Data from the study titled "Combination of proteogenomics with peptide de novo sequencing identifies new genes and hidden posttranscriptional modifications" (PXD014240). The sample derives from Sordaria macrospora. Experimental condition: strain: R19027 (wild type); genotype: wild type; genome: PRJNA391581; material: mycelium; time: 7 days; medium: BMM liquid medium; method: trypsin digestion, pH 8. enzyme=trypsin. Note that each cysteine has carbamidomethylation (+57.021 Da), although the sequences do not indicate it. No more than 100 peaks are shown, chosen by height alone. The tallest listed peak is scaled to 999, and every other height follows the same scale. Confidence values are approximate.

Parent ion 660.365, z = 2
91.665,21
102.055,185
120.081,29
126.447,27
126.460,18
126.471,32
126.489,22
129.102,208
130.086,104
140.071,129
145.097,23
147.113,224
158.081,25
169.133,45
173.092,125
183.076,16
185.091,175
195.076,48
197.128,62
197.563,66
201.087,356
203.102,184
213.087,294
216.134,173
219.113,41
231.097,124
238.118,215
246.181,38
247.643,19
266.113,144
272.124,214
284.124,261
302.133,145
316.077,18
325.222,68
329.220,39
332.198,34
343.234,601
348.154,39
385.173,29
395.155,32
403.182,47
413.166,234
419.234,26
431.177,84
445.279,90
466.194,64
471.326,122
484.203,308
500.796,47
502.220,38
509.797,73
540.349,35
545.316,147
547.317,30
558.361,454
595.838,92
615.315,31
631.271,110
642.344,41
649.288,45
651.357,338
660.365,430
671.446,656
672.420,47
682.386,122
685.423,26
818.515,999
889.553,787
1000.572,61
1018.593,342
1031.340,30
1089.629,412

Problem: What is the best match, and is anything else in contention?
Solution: ETAEAFLSKPVK
Confidence in the match: almost certain

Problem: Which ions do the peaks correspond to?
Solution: 102.055 a1, 120.081 immonium F, 129.102 y1-18, 130.086 y1-17, 145.097 int. TA-28, 147.113 y1, 169.133 int. PV-28, 173.092 int. TA, 183.076 int. AE-18, 197.128 int. PV, 201.087 int. AE, 203.102 a2, 213.087 b2-18, 216.134 int. SK, 219.113 int. AF, 231.097 b2, 246.181 y2, 272.124 int. AEA, 284.124 b3-18, 302.133 b3, 325.222 y3-18, 329.220 int. LSK, 332.198 int. AFL, 343.234 y3, 348.154 int. EAF, 403.182 a4, 413.166 b4-18, 431.177 b4, 445.279 y8^2, 471.326 y4, 484.203 b5-18, 500.796 y9-18^2, 502.220 b5, 509.797 y9^2, 540.349 y5-18, 545.316 y10^2, 558.361 y5, 595.838 y11^2, 631.271 b6-18, 649.288 b6, 651.357 parent-18^2, 660.365 parent^2, 671.446 y6, 818.515 y7, 889.553 y8, 1000.572 y9-18, 1018.593 y9, 1089.629 y10

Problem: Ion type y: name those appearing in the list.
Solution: y1, y2, y3, y4, y5, y6, y7, y8, y9, y10 and y11.

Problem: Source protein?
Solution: Iron-sulfur cluster biogenesis chaperone, mitochondrial (SMACR_03781, A0A8S8ZHR6), residues 168 to 179.

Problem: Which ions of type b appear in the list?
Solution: b2, b3, b4, b5 and b6.

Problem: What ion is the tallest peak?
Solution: Ion: y7. m/z: 818.515. Corresponds to the last 7 residues (FLSKPVK), charge 1+.